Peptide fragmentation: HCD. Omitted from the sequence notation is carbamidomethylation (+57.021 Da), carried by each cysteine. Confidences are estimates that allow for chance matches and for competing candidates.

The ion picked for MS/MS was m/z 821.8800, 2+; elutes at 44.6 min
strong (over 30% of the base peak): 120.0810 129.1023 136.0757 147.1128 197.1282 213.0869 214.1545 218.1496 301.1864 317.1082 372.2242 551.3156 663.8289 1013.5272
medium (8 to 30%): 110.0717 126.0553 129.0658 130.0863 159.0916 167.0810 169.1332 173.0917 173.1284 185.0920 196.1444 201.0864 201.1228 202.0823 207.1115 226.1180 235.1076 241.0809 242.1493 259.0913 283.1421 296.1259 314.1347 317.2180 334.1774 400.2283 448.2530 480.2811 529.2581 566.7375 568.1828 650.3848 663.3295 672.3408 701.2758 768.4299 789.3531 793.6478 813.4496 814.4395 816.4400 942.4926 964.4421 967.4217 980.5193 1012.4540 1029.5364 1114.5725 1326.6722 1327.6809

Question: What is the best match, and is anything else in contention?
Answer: SGGDPDTAEYVAYVAK (prob. 0.99)

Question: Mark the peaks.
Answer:
147.11,y1
218.15,y2
317.22,y3
480.28,y4
551.32,y5
650.38,y6
813.45,y7
942.49,y8
1013.53,y9
1114.57,y10
663.83,y12++
202.08,b3
317.11,b4
701.28,b8
129.10,y1-H2O
130.09,y1-NH3
201.12,y2-NH3
296.13,internal PDT-H2O
314.13,internal PDT
334.18,internal YVA
136.08,imm Y

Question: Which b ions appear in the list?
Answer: b3, b4 and b8.

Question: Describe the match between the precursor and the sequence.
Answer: The theoretical value, m/z 821.8834, yields a relative error of -4.1 ppm.

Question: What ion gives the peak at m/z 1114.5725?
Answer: m/z 1114.5725 is y10: the last 10 residues (TAEYVAYVAK), charge 1+.